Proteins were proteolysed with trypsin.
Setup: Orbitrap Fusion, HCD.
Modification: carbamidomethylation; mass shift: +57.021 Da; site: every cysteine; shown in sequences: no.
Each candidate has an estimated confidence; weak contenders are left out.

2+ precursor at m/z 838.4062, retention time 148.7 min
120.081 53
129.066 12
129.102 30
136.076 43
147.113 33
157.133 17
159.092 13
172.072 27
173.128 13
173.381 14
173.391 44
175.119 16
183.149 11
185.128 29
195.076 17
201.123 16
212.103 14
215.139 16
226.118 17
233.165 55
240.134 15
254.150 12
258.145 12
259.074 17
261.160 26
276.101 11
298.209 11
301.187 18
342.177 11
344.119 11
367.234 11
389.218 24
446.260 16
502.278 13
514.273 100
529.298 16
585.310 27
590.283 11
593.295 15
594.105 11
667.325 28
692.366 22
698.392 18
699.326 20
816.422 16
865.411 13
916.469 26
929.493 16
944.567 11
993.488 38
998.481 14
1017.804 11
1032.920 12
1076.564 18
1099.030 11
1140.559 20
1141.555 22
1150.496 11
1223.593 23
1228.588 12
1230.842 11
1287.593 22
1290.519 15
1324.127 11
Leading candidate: FIQM(ox)FSDVVM(ox)GIEK
Chance of being right: 99%
Not ruled out: none
Intensity explained: 35%
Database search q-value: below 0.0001
Measured neutral mass: 1674.798 Da
Residues whose order the peaks leave open: F1-I2, S6-V8, G11-E13
Annotation: immonium F = 120.081, y1-H2O = 129.102, y1 = 147.113, a2 = 233.165, y2-H2O = 258.145, b2 = 261.160, b3 = 389.218, y4 = 446.260, y5-CH4SO = 529.298, y5 = 593.295, y6 = 692.366, y12-H2O 2+ = 699.326, y9-CH4SO = 929.493, y9 = 993.488, y10-CH4SO = 1076.564, y10 = 1140.559, y10 isotope = 1141.555, y11-CH4SO = 1223.593